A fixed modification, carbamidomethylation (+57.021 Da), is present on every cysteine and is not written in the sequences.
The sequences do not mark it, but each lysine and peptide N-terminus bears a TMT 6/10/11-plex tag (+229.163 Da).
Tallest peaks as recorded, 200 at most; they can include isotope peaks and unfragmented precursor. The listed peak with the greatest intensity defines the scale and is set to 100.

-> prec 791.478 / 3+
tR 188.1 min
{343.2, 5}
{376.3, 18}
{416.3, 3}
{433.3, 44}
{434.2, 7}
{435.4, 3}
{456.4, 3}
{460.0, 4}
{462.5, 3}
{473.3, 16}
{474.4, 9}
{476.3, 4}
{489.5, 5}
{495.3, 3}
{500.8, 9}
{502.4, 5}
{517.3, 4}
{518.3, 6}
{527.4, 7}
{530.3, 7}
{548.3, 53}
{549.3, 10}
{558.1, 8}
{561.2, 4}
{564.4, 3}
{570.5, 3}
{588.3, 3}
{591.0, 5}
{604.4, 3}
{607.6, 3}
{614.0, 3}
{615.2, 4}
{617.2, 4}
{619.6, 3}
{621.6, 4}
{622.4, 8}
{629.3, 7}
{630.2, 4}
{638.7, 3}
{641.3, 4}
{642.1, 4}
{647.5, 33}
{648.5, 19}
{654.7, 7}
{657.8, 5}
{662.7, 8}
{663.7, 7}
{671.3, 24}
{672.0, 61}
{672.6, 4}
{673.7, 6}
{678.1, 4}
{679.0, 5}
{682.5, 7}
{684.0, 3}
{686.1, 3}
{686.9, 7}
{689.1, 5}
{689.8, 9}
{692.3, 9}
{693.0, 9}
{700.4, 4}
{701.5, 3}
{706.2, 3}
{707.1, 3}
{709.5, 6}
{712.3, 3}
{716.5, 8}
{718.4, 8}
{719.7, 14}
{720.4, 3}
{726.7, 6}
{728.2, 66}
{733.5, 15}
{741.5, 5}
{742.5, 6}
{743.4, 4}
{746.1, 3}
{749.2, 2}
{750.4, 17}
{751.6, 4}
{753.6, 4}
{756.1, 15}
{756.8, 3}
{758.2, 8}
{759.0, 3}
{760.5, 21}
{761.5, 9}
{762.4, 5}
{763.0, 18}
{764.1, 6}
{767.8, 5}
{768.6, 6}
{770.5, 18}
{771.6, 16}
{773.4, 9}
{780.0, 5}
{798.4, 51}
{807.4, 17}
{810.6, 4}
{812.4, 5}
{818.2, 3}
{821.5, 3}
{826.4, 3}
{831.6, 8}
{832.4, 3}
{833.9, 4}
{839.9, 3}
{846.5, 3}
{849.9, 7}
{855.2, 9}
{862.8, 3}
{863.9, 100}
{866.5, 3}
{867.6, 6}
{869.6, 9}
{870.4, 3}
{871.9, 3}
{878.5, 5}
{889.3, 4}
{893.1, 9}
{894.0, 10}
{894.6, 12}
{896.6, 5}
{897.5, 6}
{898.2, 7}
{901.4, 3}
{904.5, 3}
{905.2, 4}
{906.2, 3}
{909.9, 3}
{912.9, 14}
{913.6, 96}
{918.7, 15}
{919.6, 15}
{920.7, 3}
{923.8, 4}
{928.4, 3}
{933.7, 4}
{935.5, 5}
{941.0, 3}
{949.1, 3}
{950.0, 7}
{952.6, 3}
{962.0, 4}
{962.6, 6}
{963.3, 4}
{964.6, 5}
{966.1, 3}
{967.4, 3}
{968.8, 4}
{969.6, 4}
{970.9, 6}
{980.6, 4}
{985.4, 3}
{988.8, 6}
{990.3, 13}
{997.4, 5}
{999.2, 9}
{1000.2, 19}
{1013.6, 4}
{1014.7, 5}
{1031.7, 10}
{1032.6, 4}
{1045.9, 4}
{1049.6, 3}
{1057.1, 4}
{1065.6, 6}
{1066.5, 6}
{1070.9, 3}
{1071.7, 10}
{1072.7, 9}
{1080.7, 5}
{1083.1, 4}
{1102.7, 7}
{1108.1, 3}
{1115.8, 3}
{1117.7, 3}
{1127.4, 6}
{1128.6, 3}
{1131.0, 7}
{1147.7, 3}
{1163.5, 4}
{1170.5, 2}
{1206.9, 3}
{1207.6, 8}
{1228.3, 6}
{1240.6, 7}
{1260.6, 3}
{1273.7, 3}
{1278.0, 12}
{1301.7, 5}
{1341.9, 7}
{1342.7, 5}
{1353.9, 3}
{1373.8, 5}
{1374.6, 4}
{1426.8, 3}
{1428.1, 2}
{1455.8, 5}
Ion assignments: 376.3 y1 | 433.3 y2 | 434.2 y2 13C | 548.3 y3 | 549.3 y3 13C | 647.5 y4 | 671.3 b11++ | 728.2 b12++ | 760.5 y5 | 761.5 y5 13C | 770.5 b5 | 807.4 b14++ | 831.6 y6 | 832.4 y6 13C | 863.9 b15++ | 893.1 y16-H2O++ | 912.9 b16++ | 918.7 y7 | 990.3 b18-H2O++ | 999.2 b18++ | 1031.7 y8 | 1032.6 y8 13C | 1071.7 b8 | 1341.9 b11 | 1342.7 b11 13C
Call: INLSLSTLGNVISALVDGK 0.99
Elemental formula: C100[13C]8H188N24[15N]2O32; Calculated monoisotopic mass: 2371.4092 Da; Intensity explained: 32%; Bond coverage: 10 of 18; Species: Homo sapiens; Precursor neutral mass: 2371.412 Da; Order not shown by the fragments: I1-L5, S6-L8, G9-V11

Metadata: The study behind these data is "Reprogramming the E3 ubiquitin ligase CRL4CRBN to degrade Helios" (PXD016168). Sample source (organism): Homo sapiens. Recorded for this sample: run type: fraction series; strain: Jurkat; material: cells; health: T-cell acute lymphoblastic leukemia cell line; time: 4 hours; tmt channels: vehicle (DMSO) x3, ALV1 1 µM, ALV2 1 µM; fraction: 8. Enzymatic digestion was performed using trypsin. These are CID spectra acquired on Orbitrap Fusion Lumos. Fragment m/z values are accurate only to about 0.5.